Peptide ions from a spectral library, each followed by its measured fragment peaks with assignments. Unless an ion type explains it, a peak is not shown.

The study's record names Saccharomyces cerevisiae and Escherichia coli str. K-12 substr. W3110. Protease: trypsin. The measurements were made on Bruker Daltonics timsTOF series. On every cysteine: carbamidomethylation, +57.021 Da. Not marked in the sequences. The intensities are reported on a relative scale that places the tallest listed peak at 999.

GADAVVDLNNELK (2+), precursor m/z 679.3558
244.095 / 294 (b3)
414.191 / 84 (b5)
472.760 / 57 (y8++)
522.291 / 108 (y9++)
617.323 / 77 (y5)
670.352 / 108 (p-H2O++)
730.401 / 229 (y6)
845.428 / 556 (y7)
926.491 / 57 (y8-H2O)
944.507 / 999 (y8)
1043.579 / 190 (y9)
Estimated confidence: 90%